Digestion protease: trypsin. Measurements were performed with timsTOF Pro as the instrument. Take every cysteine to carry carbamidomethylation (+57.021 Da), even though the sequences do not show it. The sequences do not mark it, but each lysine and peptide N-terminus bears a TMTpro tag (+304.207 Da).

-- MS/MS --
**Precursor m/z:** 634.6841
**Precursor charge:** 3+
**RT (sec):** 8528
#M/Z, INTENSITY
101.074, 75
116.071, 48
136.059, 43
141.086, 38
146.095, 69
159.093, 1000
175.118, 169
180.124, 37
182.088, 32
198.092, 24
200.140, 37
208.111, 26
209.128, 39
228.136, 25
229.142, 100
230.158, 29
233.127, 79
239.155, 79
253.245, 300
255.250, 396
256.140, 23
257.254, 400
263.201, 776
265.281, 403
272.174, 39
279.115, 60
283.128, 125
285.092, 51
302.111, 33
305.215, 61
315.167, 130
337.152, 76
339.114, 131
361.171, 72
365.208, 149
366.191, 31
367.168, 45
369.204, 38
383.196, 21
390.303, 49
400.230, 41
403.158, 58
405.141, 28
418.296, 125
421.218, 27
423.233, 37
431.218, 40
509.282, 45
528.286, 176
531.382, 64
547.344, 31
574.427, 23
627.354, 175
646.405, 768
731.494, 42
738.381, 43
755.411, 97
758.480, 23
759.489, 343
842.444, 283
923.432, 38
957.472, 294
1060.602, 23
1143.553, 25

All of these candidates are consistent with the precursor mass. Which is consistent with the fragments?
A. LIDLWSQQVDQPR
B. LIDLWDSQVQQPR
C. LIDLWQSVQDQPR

Candidate B. The number of matched b and y ions is 9 for A, 14 for B and 9 for C.

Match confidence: 0.99
Interpreted peaks:
* 159.093 = immonium W
* 175.118 = y1
* 272.174 = y2
* 302.111 = internal WD
* 305.215 = whole tag
* 315.167 = internal SQV
* 390.303 = a1
* 400.230 = y3
* 418.296 = b1
* 528.286 = y4
* 531.382 = b2
* 627.354 = y5
* 646.405 = b3
* 731.494 = a4
* 738.381 = y6-NH3
* 755.411 = y6
* 759.489 = b4
* 842.444 = y7
* 957.472 = y8
* 1060.602 = b6
* 1143.553 = y9